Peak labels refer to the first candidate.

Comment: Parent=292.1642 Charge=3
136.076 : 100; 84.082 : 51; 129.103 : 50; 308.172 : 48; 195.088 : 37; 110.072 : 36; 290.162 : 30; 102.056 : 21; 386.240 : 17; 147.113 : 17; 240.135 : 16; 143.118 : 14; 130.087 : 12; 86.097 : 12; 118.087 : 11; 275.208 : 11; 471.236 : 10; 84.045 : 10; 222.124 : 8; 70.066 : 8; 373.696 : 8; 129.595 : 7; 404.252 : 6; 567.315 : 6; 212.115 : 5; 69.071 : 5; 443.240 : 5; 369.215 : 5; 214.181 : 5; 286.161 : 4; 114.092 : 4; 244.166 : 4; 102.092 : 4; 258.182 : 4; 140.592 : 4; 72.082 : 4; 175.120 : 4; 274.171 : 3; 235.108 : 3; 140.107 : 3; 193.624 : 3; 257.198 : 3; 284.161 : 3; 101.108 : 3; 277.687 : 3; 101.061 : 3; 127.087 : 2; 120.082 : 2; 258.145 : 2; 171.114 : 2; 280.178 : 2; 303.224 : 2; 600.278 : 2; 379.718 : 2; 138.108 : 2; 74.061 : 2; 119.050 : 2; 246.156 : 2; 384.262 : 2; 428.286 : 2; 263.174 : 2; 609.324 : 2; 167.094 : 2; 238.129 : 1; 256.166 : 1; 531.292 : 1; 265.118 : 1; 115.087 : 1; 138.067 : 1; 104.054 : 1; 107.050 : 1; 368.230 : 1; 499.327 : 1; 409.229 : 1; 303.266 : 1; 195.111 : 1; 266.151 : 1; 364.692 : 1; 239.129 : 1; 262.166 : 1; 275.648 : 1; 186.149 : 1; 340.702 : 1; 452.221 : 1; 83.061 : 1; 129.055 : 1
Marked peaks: 74.061 -> y1²⁺, 84.045 -> imm E-H2O, 84.082 -> imm K-NH3, 86.097 -> imm L/I, 101.108 -> imm K, 102.056 -> imm E, 110.072 -> imm H, 129.103 -> y1-H2O, 129.595 -> y2-NH3²⁺, 130.087 -> y1-NH3, 136.076 -> imm Y, 138.108 -> y2²⁺, 143.118 -> int. GL-CO, 147.113 -> y1, 167.094 -> a2, 171.114 -> int. GL, 193.624 -> y3-H2O²⁺, 195.088 -> b2, 240.135 -> int. EK-H2O, 257.198 -> y2-H2O, 258.145 -> int. EK, 258.182 -> y2-NH3, 275.208 -> y2, 275.648 -> y4-NH3²⁺, 280.178 -> a3, 284.161 -> y4²⁺, 286.161 -> precursor-H2O³⁺, 290.162 -> b3-H2O, 308.172 -> b3, 340.702 -> y5²⁺, 364.692 -> b6²⁺, 369.215 -> y6²⁺, 386.240 -> y3-H2O, 404.252 -> y3, 443.240 -> a4, 471.236 -> b4, 567.315 -> y4, 600.278 -> b5
Candidate sequences:
* HGLYEKK, probability 0.99
Modifications: none
Calculated mass: 873.4709 Da
Precursor error: -0.1 ppm
Share of listed intensity explained: 81%
Bond coverage: 6 of 6
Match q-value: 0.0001
Protein match: Small ribosomal subunit protein eS24 (RPS24, P62847)
Residues: 94-100
Taxon: Homo sapiens
Stretches of unproven order: none

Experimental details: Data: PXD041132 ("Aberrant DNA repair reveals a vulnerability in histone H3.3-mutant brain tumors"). The specimen is from Homo sapiens. Experimental condition: strain: U2OS; material: cells (histone gel bands from total extract). The proteins were cleaved with trypsin. Tandem mass spectra were obtained on Q Exactive HF by means of HCD fragmentation.